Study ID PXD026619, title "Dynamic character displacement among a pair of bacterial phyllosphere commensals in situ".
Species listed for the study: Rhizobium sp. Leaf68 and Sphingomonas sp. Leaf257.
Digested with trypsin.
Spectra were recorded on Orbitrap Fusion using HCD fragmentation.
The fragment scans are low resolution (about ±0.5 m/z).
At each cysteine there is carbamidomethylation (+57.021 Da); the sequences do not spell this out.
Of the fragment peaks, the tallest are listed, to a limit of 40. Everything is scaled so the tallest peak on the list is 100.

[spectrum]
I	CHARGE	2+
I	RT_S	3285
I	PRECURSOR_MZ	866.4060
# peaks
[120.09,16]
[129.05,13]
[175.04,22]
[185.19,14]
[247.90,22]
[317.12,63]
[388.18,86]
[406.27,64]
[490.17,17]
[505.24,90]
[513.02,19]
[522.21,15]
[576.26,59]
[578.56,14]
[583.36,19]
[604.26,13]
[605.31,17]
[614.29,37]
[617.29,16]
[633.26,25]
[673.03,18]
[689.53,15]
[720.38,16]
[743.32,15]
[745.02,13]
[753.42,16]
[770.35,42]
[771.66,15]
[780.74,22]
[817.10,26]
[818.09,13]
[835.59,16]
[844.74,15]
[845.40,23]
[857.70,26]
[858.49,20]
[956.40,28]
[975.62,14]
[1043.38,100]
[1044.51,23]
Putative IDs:
1) (+43.01)-GFSAVALSGEHSQNER	0.90
Modifications: carbamylation on the N-terminus
Monoisotopic mass: 1730.7972 Da
Intensity explained: 65%
Bond coverage: 9 of 15
Precursor neutral mass: 1730.797 Da
Residues whose order the peaks leave open: G1-F2, S3-A4, G9-E10, S12-E15
Fragment annotation: 175.04 (y1+) | 633.26 (y5+) | 770.35 (y6+) | 956.40 (y8+) | 1043.38 (y9+) | 522.21 (y9++) | 614.29 (y11++) | 743.32 (y14++) | 406.27 (b4+) | 505.24 (b5+) | 576.26 (b6+) | 605.31 (y11-H2O++) | 317.12 (b3-H2O+) | 388.18 (b4-H2O+) | 857.70 (prec-H2O++) | 120.09 (F immonium) | 1044.51 (y9+ 13C)